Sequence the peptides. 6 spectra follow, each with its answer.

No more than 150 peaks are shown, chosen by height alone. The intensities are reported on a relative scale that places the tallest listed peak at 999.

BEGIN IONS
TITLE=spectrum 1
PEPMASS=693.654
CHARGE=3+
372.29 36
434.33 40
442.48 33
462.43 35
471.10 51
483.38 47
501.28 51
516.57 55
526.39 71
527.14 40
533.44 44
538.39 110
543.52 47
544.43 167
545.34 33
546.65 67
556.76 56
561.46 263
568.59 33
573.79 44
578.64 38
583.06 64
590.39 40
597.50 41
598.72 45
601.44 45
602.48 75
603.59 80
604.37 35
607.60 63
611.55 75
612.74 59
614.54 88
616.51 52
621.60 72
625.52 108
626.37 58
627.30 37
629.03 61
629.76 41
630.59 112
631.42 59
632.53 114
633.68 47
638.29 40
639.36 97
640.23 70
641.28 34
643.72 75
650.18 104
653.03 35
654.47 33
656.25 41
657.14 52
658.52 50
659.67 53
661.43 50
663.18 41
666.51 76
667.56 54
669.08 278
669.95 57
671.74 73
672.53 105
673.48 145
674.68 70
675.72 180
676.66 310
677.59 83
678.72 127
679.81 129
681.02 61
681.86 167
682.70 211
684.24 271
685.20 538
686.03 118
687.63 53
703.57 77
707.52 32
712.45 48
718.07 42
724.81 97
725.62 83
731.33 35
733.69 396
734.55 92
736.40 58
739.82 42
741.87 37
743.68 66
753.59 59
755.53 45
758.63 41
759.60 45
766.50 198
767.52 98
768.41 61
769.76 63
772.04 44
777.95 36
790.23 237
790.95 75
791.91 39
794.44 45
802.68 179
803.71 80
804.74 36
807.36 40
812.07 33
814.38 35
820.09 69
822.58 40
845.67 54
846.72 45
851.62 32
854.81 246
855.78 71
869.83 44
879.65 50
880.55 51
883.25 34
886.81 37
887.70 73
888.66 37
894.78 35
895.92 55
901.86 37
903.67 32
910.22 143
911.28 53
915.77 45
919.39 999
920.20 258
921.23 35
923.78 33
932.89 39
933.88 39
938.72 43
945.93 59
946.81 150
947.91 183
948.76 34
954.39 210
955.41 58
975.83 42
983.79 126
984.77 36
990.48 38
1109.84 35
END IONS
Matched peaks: y10++ (538.39), y12++ (669.08), b12++ (685.20), y13++ (733.69), y14++ (790.23), y15++ (854.81), y16++ (919.39), y17++ (983.79)
Candidates, best first:
  LEEEIENM(+15.99)GGHLNAYTSR, probability 0.98
Modified residues: oxidation on M8
Share of listed intensity explained: 23%
Precursor neutral mass: 2077.940 Da

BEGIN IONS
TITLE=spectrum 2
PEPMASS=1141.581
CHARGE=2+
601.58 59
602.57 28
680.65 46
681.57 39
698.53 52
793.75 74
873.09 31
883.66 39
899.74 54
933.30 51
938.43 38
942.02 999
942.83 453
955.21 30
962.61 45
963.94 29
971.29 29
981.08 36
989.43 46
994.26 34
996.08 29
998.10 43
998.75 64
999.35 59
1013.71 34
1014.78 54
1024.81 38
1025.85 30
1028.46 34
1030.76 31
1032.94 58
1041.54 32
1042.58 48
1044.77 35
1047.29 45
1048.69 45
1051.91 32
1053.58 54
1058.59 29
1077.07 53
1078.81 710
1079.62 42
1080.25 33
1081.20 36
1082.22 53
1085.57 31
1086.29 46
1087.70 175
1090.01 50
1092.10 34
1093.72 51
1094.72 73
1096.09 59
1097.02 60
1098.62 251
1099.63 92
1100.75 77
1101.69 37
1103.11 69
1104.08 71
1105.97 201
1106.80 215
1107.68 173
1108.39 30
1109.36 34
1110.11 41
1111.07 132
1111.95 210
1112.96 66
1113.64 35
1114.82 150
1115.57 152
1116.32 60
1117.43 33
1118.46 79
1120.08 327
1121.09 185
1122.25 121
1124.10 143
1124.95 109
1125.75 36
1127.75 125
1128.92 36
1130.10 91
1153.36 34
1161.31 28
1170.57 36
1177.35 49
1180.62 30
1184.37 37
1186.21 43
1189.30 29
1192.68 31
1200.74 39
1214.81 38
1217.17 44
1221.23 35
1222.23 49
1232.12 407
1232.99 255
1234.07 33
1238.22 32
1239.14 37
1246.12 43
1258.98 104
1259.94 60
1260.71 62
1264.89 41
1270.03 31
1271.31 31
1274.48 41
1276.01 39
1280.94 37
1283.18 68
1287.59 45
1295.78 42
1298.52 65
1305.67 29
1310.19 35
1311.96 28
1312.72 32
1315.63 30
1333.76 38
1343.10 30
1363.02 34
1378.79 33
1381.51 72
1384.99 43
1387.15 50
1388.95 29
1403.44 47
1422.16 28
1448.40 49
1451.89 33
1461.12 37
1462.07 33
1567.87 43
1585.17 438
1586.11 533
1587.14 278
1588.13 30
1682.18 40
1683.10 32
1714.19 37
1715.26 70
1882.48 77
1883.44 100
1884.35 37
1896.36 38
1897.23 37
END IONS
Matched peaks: y20++ (1105.97), y14 (1585.17), y14 iso1 (1586.11)
Candidates, best first:
  AESLPAEPTQEDDQAVTILVR, probability 0.90
Modified residues: none
Share of listed intensity explained: 9%
Precursor neutral mass: 2281.147 Da

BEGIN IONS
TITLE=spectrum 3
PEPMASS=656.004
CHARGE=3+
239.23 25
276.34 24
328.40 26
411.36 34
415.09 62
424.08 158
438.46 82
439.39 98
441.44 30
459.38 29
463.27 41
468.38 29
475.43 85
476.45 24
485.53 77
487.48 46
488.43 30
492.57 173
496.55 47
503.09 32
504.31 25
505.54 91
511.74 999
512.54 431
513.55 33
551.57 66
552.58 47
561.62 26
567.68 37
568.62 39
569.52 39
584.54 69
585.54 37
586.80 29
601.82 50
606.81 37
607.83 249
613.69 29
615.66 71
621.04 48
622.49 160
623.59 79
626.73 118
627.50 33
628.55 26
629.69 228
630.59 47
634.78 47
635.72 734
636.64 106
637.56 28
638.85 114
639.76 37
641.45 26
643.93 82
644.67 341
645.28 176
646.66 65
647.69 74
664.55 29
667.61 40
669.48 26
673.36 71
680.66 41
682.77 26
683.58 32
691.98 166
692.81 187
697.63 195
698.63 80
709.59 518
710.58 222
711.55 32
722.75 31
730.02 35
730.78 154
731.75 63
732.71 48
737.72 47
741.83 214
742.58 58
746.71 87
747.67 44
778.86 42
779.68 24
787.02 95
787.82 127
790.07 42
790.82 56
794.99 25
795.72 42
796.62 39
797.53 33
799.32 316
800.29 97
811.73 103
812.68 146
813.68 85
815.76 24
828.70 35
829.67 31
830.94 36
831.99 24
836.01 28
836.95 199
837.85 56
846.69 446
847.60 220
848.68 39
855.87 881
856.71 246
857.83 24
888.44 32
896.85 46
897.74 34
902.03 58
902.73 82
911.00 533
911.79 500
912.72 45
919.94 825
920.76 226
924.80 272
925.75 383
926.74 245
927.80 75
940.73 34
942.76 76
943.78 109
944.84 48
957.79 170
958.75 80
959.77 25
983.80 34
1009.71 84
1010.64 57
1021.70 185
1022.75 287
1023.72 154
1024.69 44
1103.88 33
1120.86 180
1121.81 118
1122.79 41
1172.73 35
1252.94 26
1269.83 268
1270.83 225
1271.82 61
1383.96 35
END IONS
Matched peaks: y6++ or y9+++ (424.08), y3 (475.43), y3 iso1 (476.45), b4 (485.53), y7++ (505.54), b5 (584.54), y4 (622.49), y4 iso1 (623.59), b10++ (629.69), y9++ (635.72), y10++ (691.98), b6 (697.63), b6 iso1 (698.63), y5 (709.59), y5 iso1 (710.58), y11++ (741.83), b12++ (746.71), y12++ (799.32), y6 (846.69), y6 iso1 (847.60), y13++ (855.87), y14++ (919.94), b8 (957.79), b8 iso1 (958.75), y7 (1009.71), y7 iso1 (1010.64), b9 (1120.86), b9 iso1 (1121.81), y8 (1172.73), y9 (1269.83), y9 iso1 (1270.83)
Candidates, best first:
  KQLDVLPYYHSFWNR, probability 0.99
Modified residues: none
Share of listed intensity explained: 40%
Precursor neutral mass: 1964.990 Da

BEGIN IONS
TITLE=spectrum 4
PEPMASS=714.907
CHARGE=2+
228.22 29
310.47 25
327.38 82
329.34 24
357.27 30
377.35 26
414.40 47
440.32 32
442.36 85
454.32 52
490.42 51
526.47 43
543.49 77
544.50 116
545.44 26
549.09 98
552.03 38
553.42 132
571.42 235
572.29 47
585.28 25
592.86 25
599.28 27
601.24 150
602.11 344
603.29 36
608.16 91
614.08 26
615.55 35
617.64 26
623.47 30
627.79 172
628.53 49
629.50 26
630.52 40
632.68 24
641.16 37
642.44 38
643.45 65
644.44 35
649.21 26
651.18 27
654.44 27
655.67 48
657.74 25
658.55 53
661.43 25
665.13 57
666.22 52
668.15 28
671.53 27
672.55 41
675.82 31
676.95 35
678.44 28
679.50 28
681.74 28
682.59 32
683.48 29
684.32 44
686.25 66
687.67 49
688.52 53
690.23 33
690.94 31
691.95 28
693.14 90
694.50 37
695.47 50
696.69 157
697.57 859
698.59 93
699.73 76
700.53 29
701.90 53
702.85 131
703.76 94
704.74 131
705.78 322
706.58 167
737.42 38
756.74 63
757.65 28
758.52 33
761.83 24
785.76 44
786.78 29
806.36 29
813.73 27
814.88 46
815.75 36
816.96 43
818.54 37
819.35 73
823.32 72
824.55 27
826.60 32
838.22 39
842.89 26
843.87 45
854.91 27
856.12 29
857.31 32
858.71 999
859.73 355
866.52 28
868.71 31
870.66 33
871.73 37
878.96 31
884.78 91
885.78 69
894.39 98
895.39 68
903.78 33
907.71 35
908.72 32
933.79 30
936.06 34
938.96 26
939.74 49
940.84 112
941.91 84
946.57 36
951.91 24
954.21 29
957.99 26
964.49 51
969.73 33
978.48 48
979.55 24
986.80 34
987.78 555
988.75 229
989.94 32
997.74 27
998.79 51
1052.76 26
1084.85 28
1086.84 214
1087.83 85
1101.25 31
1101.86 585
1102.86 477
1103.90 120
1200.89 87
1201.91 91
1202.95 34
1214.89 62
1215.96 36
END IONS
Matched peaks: y3 (377.35), b5 (442.36), y4 (490.42), a6 (543.49), b6-H2O (553.42), b6 (571.42), b6 iso1 (572.29), y12++ (608.16), a8 (697.57), y6 (704.74), precursor-H2O++ (705.78), b9 (826.60), y8 (858.71), y8 iso1 (859.73), b10 (939.74), y9-H2O (969.73), y9 (987.78), y9 iso1 (988.75), b11 (1052.76), y10 (1086.84), y10 iso1 (1087.83), y12 (1214.89), y12 iso1 (1215.96)
Candidates, best first:
  LTGAVEPGTILTTR, probability 0.99
Modified residues: none
Share of listed intensity explained: 39%
Precursor neutral mass: 1427.799 Da

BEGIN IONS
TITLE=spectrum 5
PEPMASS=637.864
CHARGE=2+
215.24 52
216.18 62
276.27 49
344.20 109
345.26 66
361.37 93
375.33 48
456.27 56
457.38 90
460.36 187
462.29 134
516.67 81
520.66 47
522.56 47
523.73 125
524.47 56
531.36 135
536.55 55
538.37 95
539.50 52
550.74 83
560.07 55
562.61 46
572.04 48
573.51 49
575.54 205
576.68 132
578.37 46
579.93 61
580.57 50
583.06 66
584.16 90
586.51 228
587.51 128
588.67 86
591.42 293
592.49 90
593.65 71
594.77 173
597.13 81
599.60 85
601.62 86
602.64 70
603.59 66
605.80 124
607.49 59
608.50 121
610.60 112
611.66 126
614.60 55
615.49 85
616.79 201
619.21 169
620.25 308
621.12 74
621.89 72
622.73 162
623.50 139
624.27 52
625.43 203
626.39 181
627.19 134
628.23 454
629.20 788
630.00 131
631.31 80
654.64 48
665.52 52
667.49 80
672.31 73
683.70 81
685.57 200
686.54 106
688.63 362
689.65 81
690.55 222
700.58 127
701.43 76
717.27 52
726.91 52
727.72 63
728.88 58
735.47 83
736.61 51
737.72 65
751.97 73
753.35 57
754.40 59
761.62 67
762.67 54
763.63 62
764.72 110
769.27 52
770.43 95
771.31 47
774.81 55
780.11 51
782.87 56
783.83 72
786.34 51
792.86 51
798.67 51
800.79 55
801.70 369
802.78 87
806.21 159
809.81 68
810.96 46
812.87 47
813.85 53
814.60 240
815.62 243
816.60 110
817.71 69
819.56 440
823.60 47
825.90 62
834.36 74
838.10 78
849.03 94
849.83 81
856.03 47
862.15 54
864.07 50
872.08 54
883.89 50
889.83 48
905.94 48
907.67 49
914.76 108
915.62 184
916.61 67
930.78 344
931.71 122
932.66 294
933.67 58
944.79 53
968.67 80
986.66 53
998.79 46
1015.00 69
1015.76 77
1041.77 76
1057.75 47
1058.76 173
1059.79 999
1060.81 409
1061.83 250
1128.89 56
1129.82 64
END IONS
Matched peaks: y3 (361.37), b4-NH3 (457.38), y4 (460.36), y5 (575.54), y10++ (594.77), precursor-H2O++ (629.20), y6 (688.63), y6 iso1 (689.65), b6 (700.58), b6 iso1 (701.43), y7 (801.70), y7 iso1 (802.78), b7 (815.62), b7 iso1 (816.60), b8 (914.76), y8 (930.78), y8 iso1 (931.71), b9 (1015.76), y9-H2O (1041.77), y9 (1059.79), y9 iso1 (1060.81), b10 (1128.89)
Candidates, best first:
  SKEELLDVTLK, probability 0.99
Modified residues: none
Share of listed intensity explained: 30%
Precursor neutral mass: 1273.713 Da

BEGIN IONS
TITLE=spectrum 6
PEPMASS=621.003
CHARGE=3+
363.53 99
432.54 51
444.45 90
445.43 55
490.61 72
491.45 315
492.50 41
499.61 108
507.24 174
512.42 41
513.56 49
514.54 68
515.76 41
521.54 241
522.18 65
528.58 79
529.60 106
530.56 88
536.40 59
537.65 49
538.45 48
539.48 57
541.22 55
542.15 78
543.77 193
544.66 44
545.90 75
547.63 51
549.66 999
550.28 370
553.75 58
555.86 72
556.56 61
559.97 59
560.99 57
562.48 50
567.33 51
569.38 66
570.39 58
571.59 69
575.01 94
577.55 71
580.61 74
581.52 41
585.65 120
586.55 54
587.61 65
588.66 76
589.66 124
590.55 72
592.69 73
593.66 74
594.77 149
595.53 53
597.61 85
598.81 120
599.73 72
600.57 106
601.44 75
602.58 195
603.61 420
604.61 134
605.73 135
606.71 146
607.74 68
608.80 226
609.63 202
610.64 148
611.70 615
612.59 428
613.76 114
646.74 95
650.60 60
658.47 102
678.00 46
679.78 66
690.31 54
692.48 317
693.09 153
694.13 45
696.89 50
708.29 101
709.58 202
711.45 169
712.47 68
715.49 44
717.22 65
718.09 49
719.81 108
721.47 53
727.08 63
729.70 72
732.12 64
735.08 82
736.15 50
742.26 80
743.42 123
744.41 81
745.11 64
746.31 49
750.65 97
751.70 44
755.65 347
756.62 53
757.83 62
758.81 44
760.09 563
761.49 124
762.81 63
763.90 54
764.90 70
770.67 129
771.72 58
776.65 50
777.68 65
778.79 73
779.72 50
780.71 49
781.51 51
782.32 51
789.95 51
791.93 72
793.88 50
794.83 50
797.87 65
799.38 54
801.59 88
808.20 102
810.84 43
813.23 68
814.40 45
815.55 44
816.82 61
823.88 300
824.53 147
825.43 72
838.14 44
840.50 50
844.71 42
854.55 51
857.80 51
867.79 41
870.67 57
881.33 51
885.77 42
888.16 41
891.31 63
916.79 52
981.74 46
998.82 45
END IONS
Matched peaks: y10++ (499.61), y16+++ (549.66), y12++ (605.73), y14++ (719.81), y15++ (755.65), y16++ (823.88), y8 (840.50)
Candidates, best first:
  TIHADLVIGTDGVHSAVR, probability 0.90
Modified residues: none
Share of listed intensity explained: 13%
Precursor neutral mass: 1859.987 Da

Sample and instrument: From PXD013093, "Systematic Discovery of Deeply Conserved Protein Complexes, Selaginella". Taxon: Selaginella moellendorffii. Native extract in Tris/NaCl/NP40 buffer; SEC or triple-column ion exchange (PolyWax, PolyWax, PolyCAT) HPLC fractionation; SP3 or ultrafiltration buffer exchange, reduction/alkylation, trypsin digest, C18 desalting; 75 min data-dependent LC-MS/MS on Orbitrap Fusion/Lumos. The proteins had been digested by trypsin. Tandem mass spectra were obtained on Orbitrap Fusion Lumos. Fragments were measured at unit resolution, so match them within 0.5 m/z.